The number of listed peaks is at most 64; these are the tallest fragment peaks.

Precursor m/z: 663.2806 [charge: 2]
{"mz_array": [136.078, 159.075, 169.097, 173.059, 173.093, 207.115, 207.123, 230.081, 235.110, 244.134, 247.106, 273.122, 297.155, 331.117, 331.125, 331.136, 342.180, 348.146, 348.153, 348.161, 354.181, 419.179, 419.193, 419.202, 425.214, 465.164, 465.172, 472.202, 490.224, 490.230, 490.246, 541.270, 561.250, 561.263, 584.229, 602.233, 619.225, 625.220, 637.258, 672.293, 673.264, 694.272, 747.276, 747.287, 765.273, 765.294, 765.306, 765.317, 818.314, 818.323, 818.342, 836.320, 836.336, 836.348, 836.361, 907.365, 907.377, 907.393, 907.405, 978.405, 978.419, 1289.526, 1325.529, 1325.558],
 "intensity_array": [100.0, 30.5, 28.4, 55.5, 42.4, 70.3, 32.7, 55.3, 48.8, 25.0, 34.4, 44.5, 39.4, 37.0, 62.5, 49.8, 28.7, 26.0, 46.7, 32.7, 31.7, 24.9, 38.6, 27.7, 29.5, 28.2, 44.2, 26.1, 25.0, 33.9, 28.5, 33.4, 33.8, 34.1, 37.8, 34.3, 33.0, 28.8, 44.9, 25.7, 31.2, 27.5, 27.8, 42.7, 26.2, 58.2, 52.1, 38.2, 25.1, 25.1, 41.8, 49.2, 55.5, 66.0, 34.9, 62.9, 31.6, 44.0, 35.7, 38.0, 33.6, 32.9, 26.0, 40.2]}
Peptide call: YADDTAGAAAATGNG [secure]
PTMs: none
Calculated monoisotopic mass: 1324.5531 Da
Precursor mass error: -4.9 ppm
Residues whose order the peaks leave open: Y1-A2, T5-A6, G13-G15
Fragment annotation: 247.106 is y3+, 348.153 is y4+, 419.193 is y5+, 490.224 is y6+, 561.263 is y7+, 235.110 is b2+, 465.164 is b4+, 637.258 is b6+, 694.272 is b7+, 765.306 is b8+, 836.348 is b9+, 907.377 is b10+, 978.419 is b11+, 173.059 is y2-NH3+, 230.081 is y3-NH3+, 331.125 is y4-NH3+, 672.293 is y9-NH3+, 619.225 is b6-H2O+, 747.287 is b8-H2O+, 818.323 is b9-H2O+, 207.115 is a2+, 1325.558 is parent+, 159.075 is TG internal, 173.093 is TA internal, 244.134 is AAT internal, 273.122 is TGN internal, 136.078 is imm(Y)

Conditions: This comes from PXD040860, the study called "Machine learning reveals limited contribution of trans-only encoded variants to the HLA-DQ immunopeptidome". The sample was prepared from Homo sapiens. Sample conditions: run type: fraction series; strain: IHW09090; material: HLA-homozygous B lymphoblastoid cells; medium: RPMI with 15% fetal bovine serum and sodium pyruvate; extract: HLA-DQ-bound peptides (SPVL3 antibody affinity eluate); fraction: RP-HPLC fraction 15. No protease digestion was performed before the peptides were measured. Instrument for these spectra: TripleTOF 5600.